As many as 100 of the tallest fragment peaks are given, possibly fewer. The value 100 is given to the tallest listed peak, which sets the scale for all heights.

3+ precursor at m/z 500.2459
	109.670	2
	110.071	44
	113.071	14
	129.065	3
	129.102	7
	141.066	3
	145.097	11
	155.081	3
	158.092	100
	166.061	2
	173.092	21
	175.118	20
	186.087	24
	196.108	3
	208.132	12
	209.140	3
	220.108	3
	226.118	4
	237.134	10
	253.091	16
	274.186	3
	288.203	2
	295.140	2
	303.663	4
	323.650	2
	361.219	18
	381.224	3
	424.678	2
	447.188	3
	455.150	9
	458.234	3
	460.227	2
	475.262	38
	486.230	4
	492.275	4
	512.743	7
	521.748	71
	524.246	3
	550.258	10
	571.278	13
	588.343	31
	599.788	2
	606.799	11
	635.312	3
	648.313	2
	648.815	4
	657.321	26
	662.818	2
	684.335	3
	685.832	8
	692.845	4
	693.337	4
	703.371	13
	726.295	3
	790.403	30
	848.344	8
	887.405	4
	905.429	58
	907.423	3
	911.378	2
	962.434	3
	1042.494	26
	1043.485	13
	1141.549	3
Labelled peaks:
mz,ion
175.118,y1
274.186,y2
361.219,y3
475.262,y4
588.343,y5
703.371,y6
790.403,y7
905.429,y8
1042.494,y9
521.748,y9²⁺
1141.549,y10
571.278,y10²⁺
606.799,y11²⁺
657.321,y12²⁺
692.845,y13²⁺
186.087,b2
911.378,b9
512.743,b10²⁺
662.818,b13²⁺
458.234,y4-NH3
887.405,y8-H2O
648.313,y12-H2O²⁺
648.815,y12-NH3²⁺
684.335,y13-NH3²⁺
447.188,b9-H2O²⁺
158.092,a2
145.097,internal AT-CO
155.081,internal AT-H2O
173.092,internal AT
209.140,internal VH-CO
237.134,internal VH
253.091,internal HD
455.150,internal HDSD
110.071,H immonium
Potential peptides:
* [+57.0215]-GATAVHDSDLNSVR | 0.85
Chemical formula: C60H99N21O24; Mass error: -0.9 ppm; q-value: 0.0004; Protein: Large ribosomal subunit protein bL35 (rpmI, A0A081VDL0); Protein positions: 46-59

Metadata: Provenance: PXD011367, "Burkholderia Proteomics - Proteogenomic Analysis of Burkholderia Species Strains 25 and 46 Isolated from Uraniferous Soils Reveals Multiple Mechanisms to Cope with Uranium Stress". Organism(s): Burkholderia sp. H5.7(2011). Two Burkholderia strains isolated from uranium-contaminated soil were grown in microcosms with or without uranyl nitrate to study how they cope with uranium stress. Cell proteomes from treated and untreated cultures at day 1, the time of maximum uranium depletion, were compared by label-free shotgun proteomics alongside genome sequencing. enzyme=trypsin. What were the spectra measured on? Q Exactive.